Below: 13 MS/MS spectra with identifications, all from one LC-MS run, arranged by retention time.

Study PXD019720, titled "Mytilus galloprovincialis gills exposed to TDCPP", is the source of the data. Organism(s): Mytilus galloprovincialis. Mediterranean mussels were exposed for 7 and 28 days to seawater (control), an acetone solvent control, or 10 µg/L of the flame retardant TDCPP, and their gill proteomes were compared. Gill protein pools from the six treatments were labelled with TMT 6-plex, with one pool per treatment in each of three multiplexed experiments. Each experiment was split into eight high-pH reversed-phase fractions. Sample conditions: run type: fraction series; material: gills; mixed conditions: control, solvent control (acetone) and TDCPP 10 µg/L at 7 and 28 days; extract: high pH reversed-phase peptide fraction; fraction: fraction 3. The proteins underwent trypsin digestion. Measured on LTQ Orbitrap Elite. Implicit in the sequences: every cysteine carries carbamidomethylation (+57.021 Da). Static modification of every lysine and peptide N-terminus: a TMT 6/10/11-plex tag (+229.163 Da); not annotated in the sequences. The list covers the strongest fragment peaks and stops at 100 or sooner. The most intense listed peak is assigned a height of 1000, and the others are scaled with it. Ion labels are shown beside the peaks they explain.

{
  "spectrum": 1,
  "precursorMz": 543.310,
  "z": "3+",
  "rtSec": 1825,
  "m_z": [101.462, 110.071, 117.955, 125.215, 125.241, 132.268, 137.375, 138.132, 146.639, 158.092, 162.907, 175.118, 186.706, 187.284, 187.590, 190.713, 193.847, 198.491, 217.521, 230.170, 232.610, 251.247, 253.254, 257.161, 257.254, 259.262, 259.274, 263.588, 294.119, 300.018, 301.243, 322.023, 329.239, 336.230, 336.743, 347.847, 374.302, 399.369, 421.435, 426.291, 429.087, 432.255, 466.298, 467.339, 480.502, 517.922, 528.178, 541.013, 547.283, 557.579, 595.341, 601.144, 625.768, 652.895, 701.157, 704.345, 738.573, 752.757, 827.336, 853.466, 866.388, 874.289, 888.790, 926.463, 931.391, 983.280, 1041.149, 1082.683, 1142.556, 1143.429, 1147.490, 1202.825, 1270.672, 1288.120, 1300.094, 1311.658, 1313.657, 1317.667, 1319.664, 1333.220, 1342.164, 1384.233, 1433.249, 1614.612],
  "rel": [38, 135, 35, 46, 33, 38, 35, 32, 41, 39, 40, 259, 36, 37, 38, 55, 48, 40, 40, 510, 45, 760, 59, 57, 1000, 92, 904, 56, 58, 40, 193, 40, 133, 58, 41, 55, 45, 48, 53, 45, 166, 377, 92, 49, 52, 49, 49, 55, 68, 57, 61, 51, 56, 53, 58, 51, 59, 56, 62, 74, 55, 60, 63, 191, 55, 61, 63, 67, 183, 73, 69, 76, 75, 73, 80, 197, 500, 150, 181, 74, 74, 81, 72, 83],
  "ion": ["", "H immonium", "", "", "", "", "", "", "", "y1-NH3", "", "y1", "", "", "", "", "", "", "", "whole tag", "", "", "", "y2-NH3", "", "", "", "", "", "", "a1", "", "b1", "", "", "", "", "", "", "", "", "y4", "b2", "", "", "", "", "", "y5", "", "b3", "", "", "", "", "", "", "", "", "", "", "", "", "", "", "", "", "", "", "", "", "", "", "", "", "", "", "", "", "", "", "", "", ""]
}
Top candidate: VHEKEDGTVR
Chance of being right: 90%

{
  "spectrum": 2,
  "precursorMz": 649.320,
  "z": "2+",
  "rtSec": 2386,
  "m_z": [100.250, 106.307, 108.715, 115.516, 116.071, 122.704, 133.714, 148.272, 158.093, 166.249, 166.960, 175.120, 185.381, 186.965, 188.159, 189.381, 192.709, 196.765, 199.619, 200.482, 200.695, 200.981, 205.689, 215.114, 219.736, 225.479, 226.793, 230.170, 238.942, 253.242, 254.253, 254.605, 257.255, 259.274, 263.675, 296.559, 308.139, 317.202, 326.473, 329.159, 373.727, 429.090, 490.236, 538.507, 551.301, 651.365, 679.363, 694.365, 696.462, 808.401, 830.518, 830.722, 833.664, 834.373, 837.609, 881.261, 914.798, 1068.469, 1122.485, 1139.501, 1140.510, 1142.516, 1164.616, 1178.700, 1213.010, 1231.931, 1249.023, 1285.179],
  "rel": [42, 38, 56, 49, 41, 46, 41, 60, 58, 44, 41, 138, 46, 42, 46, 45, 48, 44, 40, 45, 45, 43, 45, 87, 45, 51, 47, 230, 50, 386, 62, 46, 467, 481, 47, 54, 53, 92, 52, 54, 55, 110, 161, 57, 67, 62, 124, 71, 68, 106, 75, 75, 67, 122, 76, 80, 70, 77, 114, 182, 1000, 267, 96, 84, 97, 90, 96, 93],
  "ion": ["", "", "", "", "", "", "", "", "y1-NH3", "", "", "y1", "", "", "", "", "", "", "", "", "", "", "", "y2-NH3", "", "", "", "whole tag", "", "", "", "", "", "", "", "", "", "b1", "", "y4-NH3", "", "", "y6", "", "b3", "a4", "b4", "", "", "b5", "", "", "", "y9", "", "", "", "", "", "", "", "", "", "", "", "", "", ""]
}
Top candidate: SFSQESGGGGR
Chance of being right: 90%

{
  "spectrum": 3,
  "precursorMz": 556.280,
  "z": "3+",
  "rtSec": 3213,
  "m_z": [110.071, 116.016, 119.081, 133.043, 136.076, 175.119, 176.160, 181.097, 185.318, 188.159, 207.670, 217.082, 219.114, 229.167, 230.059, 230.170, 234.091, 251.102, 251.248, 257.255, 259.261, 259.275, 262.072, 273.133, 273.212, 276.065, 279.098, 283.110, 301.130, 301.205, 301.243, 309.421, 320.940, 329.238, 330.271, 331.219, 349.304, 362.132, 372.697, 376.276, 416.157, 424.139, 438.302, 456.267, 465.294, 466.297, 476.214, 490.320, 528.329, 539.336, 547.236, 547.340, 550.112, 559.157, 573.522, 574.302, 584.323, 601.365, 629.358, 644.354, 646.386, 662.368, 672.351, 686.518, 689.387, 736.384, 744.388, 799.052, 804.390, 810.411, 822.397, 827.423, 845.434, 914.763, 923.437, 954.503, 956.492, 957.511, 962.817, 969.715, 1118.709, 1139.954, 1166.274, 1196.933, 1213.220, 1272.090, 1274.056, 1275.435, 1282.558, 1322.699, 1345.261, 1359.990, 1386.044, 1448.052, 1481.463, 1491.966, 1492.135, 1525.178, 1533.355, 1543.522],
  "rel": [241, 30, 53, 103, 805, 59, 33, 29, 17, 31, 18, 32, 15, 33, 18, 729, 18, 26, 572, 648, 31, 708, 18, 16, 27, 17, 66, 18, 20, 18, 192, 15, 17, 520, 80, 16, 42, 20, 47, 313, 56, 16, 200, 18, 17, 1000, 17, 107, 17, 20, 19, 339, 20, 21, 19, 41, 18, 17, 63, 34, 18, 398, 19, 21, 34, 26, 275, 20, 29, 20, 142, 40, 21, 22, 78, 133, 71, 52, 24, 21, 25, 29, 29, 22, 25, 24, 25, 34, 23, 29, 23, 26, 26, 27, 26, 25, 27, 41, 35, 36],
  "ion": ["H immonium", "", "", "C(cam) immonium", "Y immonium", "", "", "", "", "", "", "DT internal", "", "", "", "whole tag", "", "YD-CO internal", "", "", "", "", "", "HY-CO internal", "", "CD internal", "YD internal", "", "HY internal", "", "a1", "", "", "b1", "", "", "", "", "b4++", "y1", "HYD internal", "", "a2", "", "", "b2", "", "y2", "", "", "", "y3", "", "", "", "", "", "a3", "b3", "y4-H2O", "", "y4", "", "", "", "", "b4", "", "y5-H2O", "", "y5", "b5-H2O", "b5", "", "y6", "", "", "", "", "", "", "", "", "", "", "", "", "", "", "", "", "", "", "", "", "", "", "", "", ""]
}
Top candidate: VHYDTCDGNK
Chance of being right: 99%

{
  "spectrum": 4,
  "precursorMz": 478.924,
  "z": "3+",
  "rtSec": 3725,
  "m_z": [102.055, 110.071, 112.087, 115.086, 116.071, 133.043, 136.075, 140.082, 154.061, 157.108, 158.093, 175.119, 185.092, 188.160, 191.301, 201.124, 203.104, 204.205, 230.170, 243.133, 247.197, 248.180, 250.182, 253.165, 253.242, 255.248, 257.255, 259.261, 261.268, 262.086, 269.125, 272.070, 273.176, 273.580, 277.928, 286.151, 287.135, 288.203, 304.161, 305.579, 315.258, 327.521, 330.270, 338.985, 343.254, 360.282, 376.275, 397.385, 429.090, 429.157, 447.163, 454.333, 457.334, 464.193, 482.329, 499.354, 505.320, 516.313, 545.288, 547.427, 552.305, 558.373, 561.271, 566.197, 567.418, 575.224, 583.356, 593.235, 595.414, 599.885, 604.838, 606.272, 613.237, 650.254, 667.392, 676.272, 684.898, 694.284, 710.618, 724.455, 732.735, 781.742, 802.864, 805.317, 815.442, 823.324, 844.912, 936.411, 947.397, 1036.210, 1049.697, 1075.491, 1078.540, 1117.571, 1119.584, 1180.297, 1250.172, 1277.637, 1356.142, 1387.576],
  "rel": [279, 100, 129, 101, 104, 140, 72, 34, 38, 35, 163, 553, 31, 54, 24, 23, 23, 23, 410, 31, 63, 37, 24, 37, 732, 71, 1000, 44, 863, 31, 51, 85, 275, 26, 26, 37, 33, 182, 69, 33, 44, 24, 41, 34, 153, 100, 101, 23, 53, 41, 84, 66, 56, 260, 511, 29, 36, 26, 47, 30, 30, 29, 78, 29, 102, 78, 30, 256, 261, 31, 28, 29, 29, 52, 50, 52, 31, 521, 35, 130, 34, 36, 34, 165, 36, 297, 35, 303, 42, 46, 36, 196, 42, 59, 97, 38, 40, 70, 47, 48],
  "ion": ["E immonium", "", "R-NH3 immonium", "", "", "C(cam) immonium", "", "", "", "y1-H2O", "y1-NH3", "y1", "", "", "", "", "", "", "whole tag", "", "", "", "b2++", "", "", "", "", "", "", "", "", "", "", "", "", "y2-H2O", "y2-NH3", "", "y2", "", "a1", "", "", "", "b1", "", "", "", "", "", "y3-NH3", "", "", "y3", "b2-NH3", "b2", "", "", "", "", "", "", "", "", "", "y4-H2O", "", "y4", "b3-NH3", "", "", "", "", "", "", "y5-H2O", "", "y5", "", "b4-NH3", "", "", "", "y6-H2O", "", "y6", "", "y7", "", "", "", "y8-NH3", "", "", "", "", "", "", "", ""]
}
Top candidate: LRLETECER
Chance of being right: 99%

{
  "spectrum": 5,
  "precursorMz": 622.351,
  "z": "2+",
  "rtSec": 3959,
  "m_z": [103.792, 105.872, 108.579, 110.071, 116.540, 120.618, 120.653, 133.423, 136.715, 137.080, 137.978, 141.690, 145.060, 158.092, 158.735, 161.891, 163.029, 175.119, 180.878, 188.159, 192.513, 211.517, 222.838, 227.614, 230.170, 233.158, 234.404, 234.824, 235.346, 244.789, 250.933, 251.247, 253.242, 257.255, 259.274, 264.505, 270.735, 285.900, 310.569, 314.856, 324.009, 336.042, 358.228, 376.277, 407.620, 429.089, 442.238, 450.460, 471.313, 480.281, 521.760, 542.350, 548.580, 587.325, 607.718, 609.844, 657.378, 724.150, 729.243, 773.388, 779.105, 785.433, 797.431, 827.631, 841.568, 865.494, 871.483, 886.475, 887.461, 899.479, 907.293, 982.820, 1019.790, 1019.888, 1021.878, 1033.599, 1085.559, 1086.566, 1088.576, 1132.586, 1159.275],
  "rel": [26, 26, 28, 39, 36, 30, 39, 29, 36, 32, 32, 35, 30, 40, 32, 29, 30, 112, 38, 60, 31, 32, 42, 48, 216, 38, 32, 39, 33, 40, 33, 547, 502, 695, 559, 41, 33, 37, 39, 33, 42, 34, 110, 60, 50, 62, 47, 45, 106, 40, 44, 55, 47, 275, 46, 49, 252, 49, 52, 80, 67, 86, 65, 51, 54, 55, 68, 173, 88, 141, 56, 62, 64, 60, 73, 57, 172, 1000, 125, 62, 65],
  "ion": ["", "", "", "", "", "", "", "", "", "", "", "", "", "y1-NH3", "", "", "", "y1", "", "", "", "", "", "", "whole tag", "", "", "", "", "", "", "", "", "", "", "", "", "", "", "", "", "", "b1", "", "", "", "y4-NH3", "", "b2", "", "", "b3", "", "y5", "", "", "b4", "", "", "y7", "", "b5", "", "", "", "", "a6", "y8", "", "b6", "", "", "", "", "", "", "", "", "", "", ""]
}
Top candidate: QLADQNLGR
Chance of being right: 99%

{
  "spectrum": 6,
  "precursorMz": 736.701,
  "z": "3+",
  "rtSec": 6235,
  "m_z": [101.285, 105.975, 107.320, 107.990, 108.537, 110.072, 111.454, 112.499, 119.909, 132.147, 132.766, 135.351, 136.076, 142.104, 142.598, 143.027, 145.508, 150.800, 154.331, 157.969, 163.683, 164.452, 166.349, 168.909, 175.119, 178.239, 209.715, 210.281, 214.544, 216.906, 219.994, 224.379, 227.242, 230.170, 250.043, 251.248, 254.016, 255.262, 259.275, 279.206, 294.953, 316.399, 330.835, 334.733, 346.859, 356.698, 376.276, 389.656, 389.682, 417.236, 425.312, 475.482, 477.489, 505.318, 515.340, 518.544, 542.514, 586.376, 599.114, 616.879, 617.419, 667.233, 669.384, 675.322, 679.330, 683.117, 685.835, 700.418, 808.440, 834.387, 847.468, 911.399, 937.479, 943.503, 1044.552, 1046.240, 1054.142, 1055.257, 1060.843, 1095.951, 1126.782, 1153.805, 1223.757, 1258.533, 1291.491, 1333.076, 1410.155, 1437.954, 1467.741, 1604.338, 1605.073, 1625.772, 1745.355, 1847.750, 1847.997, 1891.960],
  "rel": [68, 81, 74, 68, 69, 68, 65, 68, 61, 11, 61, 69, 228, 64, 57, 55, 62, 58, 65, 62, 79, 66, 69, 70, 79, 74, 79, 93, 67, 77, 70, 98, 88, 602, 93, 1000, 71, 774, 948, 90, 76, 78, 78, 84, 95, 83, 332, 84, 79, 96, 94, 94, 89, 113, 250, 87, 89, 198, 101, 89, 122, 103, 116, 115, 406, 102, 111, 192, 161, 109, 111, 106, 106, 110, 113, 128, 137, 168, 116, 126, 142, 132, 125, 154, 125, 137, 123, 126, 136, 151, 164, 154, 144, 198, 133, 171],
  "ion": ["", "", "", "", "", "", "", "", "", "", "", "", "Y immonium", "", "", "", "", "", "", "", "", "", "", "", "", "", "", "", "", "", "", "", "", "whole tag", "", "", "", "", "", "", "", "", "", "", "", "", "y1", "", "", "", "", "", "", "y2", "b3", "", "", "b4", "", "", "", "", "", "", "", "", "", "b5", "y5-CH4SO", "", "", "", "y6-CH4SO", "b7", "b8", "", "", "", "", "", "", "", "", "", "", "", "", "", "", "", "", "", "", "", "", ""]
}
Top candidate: ATLANQDTYEGM[+15.9949]YEK
Chance of being right: 90%

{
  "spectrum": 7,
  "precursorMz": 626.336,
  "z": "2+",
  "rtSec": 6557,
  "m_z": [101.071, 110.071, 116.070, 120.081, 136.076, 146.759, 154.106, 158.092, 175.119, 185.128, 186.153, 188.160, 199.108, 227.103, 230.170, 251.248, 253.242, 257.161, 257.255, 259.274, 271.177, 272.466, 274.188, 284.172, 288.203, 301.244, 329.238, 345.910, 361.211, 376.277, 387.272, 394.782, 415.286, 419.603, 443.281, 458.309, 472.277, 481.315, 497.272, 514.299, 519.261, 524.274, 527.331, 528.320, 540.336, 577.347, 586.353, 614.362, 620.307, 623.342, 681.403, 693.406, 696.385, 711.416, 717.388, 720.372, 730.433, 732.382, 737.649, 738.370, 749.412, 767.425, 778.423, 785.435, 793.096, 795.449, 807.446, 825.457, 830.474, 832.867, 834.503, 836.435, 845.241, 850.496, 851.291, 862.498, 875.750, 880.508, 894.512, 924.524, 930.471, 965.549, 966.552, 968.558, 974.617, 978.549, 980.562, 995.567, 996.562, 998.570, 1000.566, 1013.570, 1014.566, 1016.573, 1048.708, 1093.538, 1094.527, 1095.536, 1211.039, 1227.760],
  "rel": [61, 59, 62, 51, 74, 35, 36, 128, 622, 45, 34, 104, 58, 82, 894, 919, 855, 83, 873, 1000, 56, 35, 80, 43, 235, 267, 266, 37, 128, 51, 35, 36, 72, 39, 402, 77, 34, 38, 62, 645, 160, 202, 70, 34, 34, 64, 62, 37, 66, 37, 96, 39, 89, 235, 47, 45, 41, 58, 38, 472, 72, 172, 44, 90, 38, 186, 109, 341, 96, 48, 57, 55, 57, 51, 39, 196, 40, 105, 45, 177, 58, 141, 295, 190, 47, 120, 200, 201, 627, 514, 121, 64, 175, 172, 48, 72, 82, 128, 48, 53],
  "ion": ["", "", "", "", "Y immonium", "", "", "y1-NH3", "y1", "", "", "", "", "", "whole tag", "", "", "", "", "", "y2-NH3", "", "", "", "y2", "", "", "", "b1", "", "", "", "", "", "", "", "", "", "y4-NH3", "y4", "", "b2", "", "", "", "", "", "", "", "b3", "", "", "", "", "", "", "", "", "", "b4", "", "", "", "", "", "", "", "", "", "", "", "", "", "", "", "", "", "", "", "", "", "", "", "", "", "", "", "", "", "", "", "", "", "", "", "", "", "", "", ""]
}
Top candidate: MYVDPEIR
Chance of being right: 98%

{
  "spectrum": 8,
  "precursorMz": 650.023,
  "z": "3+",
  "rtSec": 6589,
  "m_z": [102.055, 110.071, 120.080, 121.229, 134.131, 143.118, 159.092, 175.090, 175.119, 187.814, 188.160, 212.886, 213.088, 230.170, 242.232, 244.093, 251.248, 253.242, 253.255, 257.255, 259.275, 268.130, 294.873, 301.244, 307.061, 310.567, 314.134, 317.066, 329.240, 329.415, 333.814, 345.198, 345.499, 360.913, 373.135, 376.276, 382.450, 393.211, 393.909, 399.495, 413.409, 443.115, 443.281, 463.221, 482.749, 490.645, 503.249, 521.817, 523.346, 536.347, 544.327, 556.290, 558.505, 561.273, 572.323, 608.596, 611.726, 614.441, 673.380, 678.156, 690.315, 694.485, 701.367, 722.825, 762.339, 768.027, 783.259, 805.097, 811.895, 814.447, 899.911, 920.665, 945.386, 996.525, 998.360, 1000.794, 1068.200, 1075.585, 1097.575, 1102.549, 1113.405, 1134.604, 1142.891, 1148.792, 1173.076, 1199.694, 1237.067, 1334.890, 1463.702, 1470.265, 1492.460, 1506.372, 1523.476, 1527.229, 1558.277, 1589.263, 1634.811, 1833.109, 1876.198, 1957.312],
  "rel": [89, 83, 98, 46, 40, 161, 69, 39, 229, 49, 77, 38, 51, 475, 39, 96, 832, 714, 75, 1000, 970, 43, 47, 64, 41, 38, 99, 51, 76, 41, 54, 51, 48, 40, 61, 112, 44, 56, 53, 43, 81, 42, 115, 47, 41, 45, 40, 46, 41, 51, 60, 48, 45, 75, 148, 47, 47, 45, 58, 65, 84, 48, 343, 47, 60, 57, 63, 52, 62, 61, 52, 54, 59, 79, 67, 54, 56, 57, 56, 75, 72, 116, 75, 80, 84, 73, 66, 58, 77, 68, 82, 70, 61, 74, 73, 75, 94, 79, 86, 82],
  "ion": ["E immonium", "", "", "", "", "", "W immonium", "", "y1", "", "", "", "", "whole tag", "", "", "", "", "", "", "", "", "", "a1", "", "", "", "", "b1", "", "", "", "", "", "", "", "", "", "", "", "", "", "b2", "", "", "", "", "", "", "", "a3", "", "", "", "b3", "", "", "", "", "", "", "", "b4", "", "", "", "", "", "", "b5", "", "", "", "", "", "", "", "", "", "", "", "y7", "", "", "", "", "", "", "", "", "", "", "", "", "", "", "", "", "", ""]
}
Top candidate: VNEELTADEWKR
Chance of being right: 90%

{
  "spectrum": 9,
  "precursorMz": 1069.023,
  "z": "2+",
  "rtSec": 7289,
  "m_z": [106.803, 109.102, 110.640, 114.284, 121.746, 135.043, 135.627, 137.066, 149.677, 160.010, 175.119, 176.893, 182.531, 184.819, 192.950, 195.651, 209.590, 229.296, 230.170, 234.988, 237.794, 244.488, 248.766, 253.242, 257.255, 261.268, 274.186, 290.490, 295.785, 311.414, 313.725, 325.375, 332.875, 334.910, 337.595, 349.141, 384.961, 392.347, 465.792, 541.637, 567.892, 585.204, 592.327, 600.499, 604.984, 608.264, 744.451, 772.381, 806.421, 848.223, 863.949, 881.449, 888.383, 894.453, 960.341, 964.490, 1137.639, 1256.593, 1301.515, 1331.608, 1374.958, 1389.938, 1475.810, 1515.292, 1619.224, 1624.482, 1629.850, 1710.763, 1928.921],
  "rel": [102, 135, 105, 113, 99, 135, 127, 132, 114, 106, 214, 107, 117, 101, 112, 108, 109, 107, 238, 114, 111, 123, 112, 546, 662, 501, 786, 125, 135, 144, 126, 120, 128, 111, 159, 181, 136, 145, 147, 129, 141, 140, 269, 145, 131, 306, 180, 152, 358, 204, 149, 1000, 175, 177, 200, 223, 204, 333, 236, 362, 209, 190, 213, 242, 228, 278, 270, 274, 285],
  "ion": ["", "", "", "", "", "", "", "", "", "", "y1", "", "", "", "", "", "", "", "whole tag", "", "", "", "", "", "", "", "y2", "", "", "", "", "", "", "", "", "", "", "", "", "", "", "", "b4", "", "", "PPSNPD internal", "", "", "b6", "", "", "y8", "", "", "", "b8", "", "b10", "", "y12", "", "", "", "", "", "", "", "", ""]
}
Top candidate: GFTGVDSAYEPPSNPDVR
Chance of being right: 90%

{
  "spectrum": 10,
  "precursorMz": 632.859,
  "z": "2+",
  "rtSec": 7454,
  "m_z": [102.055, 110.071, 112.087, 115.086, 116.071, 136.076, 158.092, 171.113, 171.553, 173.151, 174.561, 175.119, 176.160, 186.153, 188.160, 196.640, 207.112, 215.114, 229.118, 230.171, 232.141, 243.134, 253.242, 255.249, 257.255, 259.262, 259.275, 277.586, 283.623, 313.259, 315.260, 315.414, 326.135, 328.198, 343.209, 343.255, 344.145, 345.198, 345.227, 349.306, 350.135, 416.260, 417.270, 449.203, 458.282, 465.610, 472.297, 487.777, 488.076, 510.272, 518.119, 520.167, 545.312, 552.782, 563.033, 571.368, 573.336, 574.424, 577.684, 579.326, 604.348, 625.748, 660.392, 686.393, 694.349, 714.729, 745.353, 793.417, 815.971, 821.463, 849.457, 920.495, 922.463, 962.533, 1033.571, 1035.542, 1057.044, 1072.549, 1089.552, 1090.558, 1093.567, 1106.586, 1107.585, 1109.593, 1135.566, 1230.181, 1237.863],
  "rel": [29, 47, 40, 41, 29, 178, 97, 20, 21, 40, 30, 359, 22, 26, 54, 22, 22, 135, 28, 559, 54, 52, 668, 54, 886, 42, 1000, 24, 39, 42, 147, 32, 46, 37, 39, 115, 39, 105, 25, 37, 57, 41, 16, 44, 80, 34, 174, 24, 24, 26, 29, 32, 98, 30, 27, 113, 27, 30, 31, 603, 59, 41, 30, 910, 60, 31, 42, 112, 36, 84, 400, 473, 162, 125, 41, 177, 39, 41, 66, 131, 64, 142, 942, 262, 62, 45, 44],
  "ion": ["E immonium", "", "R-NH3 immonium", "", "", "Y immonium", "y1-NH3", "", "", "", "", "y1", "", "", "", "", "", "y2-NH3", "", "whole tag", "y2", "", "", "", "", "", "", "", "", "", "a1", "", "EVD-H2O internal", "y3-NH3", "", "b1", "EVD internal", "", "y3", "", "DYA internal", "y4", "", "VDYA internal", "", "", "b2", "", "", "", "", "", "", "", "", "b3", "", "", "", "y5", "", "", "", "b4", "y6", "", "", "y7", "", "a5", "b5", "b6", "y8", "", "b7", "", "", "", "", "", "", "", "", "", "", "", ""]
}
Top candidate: LEVDYAIGR
Chance of being right: 99%

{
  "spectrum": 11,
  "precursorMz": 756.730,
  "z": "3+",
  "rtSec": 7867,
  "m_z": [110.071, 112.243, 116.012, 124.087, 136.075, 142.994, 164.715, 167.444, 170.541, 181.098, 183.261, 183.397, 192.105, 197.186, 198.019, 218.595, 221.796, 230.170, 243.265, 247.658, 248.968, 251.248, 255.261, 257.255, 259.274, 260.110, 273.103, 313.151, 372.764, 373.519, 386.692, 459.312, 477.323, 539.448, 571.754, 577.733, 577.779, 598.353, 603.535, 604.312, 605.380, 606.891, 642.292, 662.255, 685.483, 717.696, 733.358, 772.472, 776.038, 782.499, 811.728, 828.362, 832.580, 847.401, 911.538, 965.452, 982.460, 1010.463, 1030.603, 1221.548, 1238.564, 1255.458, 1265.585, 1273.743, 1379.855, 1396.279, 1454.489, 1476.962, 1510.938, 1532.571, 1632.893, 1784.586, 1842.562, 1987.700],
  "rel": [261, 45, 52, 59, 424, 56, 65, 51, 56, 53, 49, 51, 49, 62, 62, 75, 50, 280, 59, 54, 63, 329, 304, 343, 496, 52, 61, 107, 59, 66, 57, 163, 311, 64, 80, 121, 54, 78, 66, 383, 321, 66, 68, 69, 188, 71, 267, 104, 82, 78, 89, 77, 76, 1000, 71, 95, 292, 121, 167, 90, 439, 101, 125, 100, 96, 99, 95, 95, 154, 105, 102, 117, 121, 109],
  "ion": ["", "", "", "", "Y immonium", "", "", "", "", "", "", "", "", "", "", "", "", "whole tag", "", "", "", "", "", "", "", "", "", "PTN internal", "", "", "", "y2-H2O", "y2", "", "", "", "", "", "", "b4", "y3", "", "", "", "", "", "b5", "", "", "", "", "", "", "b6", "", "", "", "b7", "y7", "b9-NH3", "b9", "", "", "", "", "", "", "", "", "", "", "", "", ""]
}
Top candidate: TASDENYLDPTNLQTK
Chance of being right: 90%

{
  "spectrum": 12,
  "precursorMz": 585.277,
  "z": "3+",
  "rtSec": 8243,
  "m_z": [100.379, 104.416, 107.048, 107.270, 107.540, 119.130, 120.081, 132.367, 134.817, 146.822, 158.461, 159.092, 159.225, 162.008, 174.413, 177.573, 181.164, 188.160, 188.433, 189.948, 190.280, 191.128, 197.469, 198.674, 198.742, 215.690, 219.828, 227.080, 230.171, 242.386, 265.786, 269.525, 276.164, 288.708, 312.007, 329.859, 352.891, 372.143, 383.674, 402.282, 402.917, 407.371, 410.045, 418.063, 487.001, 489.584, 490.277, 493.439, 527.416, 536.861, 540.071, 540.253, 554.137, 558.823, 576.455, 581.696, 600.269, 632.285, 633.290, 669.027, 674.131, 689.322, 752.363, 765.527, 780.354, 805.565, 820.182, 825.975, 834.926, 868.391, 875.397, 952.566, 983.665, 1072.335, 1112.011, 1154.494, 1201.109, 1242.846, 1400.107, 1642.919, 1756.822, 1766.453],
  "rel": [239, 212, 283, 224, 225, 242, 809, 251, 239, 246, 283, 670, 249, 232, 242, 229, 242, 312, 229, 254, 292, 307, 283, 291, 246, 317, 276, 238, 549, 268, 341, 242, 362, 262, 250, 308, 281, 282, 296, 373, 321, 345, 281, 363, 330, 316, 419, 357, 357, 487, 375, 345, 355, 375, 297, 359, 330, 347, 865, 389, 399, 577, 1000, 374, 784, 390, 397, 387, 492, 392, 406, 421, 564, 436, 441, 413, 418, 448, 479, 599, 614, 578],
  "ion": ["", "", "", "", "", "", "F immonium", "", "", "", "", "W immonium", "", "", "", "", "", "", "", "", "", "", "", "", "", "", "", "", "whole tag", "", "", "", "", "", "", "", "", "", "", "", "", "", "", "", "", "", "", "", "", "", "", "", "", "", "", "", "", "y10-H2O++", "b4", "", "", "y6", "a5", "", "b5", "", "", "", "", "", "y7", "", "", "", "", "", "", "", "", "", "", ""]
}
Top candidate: GEGCFVWDVEGNR
Chance of being right: 90%

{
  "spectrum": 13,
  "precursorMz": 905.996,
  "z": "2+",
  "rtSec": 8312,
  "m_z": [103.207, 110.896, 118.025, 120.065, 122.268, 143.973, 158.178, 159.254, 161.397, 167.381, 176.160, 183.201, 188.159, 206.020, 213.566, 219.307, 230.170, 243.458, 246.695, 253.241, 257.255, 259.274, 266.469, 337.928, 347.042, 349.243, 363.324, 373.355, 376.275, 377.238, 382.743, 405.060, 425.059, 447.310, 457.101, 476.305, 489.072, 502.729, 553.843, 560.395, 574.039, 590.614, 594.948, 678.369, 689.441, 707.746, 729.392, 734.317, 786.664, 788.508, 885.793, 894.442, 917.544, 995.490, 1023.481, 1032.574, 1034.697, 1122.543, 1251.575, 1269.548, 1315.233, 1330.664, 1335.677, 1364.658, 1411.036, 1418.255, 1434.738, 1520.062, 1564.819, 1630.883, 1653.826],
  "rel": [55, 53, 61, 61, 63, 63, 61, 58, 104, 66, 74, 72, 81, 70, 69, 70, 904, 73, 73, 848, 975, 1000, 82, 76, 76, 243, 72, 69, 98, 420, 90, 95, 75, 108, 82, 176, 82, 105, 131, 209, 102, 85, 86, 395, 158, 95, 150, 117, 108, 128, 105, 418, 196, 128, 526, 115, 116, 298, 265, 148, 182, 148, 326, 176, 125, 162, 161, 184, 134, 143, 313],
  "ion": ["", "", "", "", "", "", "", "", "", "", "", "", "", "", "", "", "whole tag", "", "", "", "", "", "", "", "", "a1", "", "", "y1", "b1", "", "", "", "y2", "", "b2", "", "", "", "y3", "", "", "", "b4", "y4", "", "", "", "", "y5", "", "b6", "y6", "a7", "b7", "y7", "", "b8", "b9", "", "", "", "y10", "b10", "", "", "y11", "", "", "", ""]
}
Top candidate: FVSDTDEVELAK
Chance of being right: 99%